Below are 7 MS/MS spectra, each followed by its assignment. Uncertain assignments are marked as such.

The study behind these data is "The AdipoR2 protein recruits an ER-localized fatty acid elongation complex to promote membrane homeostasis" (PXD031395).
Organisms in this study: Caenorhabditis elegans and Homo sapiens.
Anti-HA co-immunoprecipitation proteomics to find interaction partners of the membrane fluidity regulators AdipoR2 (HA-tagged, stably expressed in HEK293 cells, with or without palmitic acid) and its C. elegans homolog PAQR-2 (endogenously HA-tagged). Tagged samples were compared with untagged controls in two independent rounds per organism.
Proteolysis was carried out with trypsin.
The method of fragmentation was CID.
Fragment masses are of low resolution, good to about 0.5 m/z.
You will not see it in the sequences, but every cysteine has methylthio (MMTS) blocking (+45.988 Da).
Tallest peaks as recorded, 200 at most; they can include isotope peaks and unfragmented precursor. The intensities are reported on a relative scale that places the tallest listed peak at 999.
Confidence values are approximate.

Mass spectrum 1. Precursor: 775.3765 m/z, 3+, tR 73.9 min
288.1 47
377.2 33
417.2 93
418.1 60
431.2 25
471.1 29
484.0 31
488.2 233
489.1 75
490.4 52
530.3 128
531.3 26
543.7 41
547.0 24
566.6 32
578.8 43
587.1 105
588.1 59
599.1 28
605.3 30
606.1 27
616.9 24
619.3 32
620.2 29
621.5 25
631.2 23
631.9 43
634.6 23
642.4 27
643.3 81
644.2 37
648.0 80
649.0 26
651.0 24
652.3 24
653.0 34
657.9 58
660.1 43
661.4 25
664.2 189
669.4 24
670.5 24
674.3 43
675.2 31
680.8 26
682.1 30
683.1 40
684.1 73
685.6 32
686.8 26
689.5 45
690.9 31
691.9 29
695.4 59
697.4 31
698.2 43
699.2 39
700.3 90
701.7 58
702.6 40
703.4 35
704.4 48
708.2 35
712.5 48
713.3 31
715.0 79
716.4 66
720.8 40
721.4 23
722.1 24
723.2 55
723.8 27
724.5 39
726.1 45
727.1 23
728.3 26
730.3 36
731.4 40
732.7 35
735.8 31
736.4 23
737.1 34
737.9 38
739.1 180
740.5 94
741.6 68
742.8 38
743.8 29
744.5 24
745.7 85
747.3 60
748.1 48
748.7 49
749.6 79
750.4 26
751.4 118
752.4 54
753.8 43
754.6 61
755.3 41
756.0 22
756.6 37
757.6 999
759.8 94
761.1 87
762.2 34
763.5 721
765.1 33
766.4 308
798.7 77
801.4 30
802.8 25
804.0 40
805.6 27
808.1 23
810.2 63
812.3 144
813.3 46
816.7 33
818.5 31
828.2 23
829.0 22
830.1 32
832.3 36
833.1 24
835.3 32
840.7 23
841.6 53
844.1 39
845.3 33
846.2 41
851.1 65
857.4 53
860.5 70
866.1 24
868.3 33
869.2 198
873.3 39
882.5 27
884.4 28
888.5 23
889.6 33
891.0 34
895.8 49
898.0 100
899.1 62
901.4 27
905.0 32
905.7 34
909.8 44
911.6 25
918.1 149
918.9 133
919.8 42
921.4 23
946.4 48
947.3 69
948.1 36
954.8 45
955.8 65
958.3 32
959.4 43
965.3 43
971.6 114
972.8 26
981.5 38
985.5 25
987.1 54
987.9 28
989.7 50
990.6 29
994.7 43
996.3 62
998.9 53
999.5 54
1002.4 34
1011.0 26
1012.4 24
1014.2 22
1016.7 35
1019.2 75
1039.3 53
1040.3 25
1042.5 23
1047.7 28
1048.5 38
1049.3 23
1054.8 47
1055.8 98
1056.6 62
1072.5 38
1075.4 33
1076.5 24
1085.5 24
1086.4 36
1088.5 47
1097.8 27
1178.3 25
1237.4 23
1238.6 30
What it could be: {"Q[Deamidated]VVSSSEQLQSCQTEIIELR": 0.35, "QVVSSSEQ[Deamidated]LQSCQTEIIELR": 0.25, "QVVSSSEQLQSCQ[Deamidated]TEIIELR": 0.10, "something unlisted": 0.30}
Annotated peaks for the leading candidate: 530.3 (y4), 898.0 (b16(2+)), 417.2 (y3), 700.3 (b7-H2O), 643.3 (y5), 959.4 (b9), 644.2 (y5 isotope), 531.3 (y4 isotope)

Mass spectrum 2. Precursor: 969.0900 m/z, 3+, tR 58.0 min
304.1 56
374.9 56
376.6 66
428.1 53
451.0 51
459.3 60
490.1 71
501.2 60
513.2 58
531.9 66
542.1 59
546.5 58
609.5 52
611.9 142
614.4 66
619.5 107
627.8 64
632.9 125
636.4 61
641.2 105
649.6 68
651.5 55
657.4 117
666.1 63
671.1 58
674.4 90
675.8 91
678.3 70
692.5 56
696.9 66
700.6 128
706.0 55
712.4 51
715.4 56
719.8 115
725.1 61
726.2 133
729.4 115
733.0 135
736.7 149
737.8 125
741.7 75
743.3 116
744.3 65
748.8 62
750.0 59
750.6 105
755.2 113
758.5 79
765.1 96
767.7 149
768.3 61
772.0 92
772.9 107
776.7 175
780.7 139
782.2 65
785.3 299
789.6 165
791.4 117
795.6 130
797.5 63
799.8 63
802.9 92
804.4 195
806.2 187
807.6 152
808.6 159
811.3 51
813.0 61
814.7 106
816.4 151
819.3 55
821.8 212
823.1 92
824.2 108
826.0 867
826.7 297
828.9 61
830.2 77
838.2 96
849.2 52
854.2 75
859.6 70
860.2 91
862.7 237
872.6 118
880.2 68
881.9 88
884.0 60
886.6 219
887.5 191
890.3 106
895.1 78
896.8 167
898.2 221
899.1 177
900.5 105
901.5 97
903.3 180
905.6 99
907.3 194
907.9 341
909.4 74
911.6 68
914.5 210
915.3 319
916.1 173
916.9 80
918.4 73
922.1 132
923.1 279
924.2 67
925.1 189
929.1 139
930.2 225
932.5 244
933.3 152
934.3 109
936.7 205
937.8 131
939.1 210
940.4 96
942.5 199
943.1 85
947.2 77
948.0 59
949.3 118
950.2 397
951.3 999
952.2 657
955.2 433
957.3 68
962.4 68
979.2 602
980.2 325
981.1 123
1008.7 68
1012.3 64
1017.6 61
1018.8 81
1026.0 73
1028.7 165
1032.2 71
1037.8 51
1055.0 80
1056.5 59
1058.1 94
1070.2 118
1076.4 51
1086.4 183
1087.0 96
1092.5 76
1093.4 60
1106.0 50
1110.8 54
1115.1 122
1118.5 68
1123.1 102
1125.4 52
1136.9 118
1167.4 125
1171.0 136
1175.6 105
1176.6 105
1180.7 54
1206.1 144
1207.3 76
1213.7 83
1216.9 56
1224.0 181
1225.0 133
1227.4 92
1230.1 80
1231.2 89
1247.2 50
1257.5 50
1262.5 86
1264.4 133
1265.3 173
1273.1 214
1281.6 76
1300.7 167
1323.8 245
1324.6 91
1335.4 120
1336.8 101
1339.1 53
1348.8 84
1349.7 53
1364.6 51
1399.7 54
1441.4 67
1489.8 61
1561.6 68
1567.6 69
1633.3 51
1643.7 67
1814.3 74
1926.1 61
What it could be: no reliable match

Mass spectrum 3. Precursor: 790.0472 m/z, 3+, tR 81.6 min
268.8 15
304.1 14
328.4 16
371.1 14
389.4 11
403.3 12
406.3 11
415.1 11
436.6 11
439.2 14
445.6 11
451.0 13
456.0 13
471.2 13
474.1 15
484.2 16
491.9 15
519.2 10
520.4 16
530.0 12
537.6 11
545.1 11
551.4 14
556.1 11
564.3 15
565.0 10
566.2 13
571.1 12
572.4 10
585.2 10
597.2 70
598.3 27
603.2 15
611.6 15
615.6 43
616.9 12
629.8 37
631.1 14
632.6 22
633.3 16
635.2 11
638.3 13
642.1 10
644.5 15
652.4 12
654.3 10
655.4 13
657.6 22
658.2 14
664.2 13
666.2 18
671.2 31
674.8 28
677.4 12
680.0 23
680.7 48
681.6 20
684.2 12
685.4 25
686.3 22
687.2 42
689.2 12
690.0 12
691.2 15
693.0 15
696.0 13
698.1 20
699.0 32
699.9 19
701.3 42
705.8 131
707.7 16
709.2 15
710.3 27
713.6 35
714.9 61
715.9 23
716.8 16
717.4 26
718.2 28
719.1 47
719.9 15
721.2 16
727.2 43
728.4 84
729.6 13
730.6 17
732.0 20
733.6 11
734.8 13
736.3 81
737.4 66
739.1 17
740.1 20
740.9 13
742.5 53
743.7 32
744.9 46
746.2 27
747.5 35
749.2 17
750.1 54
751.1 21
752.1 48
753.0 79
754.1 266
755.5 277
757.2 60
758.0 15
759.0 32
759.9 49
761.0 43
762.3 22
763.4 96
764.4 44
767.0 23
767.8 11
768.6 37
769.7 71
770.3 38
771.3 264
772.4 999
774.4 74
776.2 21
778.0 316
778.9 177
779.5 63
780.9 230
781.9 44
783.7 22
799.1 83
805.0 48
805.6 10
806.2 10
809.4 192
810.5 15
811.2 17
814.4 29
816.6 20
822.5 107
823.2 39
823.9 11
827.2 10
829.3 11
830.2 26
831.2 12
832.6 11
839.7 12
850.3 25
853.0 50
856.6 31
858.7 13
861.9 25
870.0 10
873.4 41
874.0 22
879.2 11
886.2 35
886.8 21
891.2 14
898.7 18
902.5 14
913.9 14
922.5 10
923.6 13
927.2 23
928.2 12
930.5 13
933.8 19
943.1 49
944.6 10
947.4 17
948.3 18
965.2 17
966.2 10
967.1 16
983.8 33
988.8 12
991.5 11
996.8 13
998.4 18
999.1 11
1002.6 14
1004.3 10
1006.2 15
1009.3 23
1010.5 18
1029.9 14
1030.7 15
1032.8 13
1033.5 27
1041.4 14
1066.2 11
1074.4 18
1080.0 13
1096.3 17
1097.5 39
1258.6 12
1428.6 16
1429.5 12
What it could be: none found

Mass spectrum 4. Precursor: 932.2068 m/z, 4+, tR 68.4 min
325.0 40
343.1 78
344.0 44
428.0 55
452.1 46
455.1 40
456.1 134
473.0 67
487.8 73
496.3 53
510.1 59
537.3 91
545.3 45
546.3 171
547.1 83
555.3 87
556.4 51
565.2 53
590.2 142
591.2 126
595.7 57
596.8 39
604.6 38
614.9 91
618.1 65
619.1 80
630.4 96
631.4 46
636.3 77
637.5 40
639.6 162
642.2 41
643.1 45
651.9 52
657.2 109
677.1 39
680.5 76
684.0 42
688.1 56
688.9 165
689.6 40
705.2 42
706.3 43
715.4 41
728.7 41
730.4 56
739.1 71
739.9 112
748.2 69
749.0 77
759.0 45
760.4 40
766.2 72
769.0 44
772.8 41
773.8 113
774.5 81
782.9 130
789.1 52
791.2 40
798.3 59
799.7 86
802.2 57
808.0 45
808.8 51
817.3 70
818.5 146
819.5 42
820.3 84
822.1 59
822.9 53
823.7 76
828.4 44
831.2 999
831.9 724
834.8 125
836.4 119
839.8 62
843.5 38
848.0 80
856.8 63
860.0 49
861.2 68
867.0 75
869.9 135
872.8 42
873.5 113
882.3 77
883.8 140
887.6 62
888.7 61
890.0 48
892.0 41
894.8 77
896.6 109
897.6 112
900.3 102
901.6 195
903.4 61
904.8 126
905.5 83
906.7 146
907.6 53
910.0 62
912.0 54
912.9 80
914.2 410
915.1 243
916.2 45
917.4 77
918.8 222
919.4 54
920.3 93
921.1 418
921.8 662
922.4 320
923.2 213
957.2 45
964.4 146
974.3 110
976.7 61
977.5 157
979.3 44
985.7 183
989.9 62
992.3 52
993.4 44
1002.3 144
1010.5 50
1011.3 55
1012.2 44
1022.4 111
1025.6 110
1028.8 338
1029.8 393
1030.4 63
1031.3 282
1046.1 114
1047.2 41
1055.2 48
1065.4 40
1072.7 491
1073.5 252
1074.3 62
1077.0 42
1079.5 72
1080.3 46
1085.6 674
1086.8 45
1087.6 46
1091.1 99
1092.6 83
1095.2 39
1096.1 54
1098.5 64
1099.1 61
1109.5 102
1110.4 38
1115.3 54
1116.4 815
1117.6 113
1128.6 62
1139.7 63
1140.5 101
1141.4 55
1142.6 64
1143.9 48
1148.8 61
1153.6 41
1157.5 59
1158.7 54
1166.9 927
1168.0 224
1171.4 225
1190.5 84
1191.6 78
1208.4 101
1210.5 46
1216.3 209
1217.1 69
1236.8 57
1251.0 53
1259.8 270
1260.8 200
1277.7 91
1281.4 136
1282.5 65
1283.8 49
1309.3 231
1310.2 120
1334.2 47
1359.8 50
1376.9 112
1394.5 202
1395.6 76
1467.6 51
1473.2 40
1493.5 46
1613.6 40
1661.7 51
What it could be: {"QSSGLYSLSSVVSVTSSSQPVTCNVAHPATN[Deamidated]TKVDK": 0.80, "QSSGLYSLSSVVSVTSSSQPVTCN[Deamidated]VAHPATNTKVDK": 0.05, "something unlisted": 0.15}
Annotated peaks for the leading candidate: 1166.9 (y22(2+)), 1116.4 (y21(2+)), 1085.6 (y31(3+)), 921.8 (y17(2+)), 1072.7 (y20(2+)), 1028.8 (y19(2+)), 1259.8 (y24(2+)), 1309.3 (y25(2+)), 1216.3 (y23(2+)), 1394.5 (b14), 985.7 (y18(2+)), 964.4 (y28(3+)), 590.2 (y5), 456.1 (b5-NH3), 836.4 (b8), 1376.9 (b27(2+)), 1109.5 (b11), 1277.7 (b13-H2O), 905.5 (b9-H2O), 1092.6 (b11-NH3), 636.3 (b6), 1395.6 (b14 isotope), 1010.5 (b10), 637.5 (b6 isotope), 1110.4 (b11 isotope)

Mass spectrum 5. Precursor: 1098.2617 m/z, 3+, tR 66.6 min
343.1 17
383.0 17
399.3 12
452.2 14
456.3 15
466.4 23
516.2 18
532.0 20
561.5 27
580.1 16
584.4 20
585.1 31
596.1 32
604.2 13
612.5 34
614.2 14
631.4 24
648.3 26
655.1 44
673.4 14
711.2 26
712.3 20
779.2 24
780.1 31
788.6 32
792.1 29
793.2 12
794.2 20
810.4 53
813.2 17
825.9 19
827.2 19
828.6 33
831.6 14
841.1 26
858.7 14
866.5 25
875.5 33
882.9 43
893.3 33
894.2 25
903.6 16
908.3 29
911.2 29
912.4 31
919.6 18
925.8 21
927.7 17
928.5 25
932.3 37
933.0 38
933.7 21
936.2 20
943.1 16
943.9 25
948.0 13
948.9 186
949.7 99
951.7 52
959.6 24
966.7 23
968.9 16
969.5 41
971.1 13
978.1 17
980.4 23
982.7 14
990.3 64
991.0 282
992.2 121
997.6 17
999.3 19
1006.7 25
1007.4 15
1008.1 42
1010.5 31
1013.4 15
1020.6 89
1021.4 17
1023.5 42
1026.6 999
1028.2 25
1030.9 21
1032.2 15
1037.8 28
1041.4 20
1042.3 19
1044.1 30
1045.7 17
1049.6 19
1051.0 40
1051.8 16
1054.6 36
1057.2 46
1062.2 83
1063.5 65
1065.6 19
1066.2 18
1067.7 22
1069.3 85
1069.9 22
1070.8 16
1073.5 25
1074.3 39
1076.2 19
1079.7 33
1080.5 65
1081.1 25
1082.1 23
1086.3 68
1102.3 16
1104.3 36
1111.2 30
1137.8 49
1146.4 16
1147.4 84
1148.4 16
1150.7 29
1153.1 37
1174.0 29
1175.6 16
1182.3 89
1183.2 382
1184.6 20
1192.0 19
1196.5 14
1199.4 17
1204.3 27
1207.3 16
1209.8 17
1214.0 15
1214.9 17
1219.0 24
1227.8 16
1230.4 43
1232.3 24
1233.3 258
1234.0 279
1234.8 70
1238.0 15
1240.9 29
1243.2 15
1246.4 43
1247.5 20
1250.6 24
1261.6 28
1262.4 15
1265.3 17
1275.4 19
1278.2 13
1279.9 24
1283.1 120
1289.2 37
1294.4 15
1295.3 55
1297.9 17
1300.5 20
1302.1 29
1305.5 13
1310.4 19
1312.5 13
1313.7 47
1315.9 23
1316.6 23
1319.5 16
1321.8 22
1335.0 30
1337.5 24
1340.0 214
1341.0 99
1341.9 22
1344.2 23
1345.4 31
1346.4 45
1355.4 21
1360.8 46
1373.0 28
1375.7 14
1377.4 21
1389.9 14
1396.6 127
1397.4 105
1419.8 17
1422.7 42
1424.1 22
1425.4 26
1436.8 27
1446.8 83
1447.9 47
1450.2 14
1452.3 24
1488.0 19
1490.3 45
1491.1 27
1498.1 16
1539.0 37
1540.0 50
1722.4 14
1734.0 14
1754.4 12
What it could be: {"TNPSTLNVTPEGTPPRPVATPPLLSVAPGSPAR via the M+1 peak": 0.70, "something unlisted": 0.30}
Annotated peaks: 1026.6 (y31(3+)), 991.0 (y20(2+)), 1233.3 (y25(2+)), 1340.0 (y27(2+)), 1396.6 (y28(2+)), 1283.1 (y26(2+)), 1020.6 (y31-H2O(3+) or y31-NH3(3+)), 1446.8 (y29(2+)), 928.5 (b9), 1067.7 (y11), 584.4 (y6)

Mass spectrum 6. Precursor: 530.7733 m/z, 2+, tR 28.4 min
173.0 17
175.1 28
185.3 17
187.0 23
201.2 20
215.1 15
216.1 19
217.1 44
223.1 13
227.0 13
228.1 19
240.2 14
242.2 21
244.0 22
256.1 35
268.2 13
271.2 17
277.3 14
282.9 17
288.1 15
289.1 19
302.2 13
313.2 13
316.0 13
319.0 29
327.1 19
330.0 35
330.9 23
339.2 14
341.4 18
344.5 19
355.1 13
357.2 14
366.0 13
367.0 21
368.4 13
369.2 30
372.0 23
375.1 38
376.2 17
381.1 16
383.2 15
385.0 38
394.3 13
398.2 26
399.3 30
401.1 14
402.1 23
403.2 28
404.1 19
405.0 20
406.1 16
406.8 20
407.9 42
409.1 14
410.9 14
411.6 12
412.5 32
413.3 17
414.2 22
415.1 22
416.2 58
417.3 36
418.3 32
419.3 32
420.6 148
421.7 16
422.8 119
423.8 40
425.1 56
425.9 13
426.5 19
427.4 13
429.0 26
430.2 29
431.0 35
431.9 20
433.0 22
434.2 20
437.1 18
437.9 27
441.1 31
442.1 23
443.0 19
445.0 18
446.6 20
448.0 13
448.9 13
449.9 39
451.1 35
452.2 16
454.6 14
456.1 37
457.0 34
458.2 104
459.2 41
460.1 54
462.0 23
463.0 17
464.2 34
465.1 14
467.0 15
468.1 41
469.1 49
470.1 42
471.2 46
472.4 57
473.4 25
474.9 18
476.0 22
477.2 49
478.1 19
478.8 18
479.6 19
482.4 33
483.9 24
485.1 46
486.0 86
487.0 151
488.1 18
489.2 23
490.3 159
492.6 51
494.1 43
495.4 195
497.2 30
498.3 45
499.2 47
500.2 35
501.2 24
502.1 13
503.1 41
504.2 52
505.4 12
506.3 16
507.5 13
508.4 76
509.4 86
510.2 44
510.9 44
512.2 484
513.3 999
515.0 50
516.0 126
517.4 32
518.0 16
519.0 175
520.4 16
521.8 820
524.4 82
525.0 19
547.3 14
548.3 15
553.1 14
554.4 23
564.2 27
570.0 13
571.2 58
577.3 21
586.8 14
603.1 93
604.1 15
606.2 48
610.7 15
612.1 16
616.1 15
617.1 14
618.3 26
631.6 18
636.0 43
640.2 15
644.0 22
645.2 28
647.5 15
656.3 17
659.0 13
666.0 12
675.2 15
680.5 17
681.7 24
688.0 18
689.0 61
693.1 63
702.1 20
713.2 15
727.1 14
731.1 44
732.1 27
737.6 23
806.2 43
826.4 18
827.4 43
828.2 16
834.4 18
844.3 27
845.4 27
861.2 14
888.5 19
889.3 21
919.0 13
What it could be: {"SQ[Deamidated]LQISNNR": 0.99}
PTMs: deamidation on Q2; Matched intensity: 18%; Taxon: Homo sapiens
Annotated peaks: 521.8 (precursor-H2O(2+)), 490.3 (y4), 422.8 (y7(2+)), 458.2 (b4), 603.1 (y5), 571.2 (b5), 217.1 (b2), 459.2 (b4 isotope), 330.0 (b3), 403.2 (y3), 175.1 (y1), 604.1 (y5 isotope)

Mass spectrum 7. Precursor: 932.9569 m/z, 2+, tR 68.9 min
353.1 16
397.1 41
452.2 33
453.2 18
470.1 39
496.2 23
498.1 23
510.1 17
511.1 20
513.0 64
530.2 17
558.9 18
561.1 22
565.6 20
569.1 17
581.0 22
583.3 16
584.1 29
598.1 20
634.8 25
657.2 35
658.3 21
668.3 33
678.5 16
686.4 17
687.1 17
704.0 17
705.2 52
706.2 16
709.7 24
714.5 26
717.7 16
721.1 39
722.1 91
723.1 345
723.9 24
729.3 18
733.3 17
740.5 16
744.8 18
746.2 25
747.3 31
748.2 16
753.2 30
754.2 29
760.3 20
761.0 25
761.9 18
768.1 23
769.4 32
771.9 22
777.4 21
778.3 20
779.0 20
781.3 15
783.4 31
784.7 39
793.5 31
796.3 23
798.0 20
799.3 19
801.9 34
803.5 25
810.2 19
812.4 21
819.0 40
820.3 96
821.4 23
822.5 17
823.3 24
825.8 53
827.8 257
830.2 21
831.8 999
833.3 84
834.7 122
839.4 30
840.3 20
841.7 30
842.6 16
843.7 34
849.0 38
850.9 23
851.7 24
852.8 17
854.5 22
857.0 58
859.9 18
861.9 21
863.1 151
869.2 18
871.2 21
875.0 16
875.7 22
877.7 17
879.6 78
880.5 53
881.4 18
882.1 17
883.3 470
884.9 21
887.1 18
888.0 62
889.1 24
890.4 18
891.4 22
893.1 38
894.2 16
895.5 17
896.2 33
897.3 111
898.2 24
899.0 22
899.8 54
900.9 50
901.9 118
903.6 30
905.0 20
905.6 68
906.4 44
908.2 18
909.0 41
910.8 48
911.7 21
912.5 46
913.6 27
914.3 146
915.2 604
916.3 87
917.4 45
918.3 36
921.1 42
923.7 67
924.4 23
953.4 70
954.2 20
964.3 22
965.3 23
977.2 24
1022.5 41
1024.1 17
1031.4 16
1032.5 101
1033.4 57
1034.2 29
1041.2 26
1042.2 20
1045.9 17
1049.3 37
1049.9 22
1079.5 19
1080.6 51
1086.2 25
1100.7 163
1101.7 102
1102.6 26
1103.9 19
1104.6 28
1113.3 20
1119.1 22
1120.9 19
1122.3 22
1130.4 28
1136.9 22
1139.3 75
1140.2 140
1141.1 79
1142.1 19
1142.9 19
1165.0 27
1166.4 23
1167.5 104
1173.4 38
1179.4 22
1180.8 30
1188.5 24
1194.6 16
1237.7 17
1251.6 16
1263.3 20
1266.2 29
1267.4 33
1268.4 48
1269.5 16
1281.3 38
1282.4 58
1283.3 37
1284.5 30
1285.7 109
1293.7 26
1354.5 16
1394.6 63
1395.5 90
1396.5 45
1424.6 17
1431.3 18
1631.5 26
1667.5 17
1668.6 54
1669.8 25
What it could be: not identified